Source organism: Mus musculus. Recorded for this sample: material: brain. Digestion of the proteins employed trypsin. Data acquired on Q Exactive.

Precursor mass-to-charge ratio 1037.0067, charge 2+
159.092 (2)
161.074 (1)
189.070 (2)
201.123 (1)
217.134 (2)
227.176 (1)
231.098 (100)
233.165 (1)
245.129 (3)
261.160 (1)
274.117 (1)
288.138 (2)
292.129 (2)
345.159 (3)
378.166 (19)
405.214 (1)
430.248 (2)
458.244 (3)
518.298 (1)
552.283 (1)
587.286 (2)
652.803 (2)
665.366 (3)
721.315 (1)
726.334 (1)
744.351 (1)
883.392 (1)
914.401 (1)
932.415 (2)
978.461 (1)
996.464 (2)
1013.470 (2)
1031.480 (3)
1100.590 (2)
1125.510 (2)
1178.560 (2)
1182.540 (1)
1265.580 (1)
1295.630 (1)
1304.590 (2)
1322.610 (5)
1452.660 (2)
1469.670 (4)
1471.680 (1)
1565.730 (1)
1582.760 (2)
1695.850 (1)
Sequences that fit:
#1 GMVGIEGSNSVFSGFLLFPD (99%)
Mods: none; Calculated mass: 2071.9925 Da; Error: +3.1 ppm; Matched intensity: 88%; Cleavages seen: 14 of 19; Observed mass: 2071.999 Da; Order not fixed by the main ion series: G1-M2, G7-S10, P19-D20
Fragment ions: a2 (161.074) | b2 (189.070) | internal-FP-CO (217.134) | internal-LL (227.176) | y2 (231.098) | internal-FL-CO (233.165) | internal-FP (245.129) | internal-FL (261.160) | internal-FSG-H2O (274.117) | b3 (288.138) | internal-FSG (292.129) | b4 (345.159) | y3 (378.166) | internal-SGFL (405.214) | a5 (430.248) | b5 (458.244) | b6 (587.286) | b10-H2O (914.401) | b10 (932.415) | b11-H2O (1013.470) | b11 (1031.480) | b12 (1178.560) | b13 (1265.580) | b14-H2O (1304.590) | b14 (1322.610) | b15-NH3 (1452.660) | b15 (1469.670) | b16-NH3 (1565.730) | b16 (1582.760) | b17 (1695.850)